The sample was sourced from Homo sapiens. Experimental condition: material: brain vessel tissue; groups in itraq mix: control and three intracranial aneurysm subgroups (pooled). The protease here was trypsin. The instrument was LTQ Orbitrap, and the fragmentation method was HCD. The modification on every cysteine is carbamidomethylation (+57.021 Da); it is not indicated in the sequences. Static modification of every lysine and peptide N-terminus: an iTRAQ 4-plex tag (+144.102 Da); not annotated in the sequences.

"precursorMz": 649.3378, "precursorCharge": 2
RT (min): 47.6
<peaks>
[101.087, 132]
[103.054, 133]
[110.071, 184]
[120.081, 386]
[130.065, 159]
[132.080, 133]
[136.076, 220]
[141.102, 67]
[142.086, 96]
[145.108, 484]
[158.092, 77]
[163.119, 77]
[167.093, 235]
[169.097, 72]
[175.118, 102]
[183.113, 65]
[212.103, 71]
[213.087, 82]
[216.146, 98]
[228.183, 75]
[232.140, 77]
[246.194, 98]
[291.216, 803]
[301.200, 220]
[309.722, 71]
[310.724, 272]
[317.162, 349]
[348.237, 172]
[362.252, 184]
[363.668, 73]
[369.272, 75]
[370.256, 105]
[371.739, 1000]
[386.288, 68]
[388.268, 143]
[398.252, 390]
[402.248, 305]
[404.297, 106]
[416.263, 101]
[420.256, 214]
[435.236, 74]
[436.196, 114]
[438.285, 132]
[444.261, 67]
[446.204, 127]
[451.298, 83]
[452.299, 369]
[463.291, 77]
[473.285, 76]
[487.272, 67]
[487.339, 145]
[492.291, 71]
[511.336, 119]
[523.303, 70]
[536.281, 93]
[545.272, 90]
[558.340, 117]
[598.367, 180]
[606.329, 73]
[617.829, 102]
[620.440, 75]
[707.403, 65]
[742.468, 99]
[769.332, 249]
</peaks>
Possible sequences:
  ALSIGFETCR: 0.99
Molecular formula: C53[13C]3H92N15[15N]O17S; Mass error: -0.6 ppm; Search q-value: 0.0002; Protein: CD44 antigen (CD44, P16070); Precursor neutral mass: 1296.661 Da; Residues the ladder does not order: L2-S3, G5-E7, T8-C9
Peak annotations:
<peaks>
[101.087, 132] [n/a]
[103.054, 133] [n/a]
[110.071, 184] [n/a]
[120.081, 386] [Imm-F]
[130.065, 159] [n/a]
[132.080, 133] [n/a]
[136.076, 220] [n/a]
[141.102, 67] [n/a]
[142.086, 96] [n/a]
[145.108, 484] [cleaved tag]
[158.092, 77] [y1-NH3]
[163.119, 77] [n/a]
[167.093, 235] [n/a]
[169.097, 72] [n/a]
[175.118, 102] [y1]
[183.113, 65] [n/a]
[212.103, 71] [n/a]
[213.087, 82] [n/a]
[216.146, 98] [b1]
[228.183, 75] [n/a]
[232.140, 77] [n/a]
[246.194, 98] [n/a]
[291.216, 803] [n/a]
[301.200, 220] [n/a]
[309.722, 71] [n/a]
[310.724, 272] [n/a]
[317.162, 349] [n/a]
[348.237, 172] [n/a]
[362.252, 184] [n/a]
[363.668, 73] [n/a]
[369.272, 75] [n/a]
[370.256, 105] [n/a]
[371.739, 1000] [n/a]
[386.288, 68] [n/a]
[388.268, 143] [a3]
[398.252, 390] [b3-H2O]
[402.248, 305] [n/a]
[404.297, 106] [n/a]
[416.263, 101] [b3]
[420.256, 214] [n/a]
[435.236, 74] [n/a]
[436.196, 114] [y3]
[438.285, 132] [n/a]
[444.261, 67] [n/a]
[446.204, 127] [n/a]
[451.298, 83] [n/a]
[452.299, 369] [n/a]
[463.291, 77] [n/a]
[473.285, 76] [n/a]
[487.272, 67] [n/a]
[487.339, 145] [n/a]
[492.291, 71] [n/a]
[511.336, 119] [b4-H2O]
[523.303, 70] [n/a]
[536.281, 93] [n/a]
[545.272, 90] [n/a]
[558.340, 117] [n/a]
[598.367, 180] [n/a]
[606.329, 73] [n/a]
[617.829, 102] [n/a]
[620.440, 75] [n/a]
[707.403, 65] [n/a]
[742.468, 99] [n/a]
[769.332, 249] [y6]
</peaks>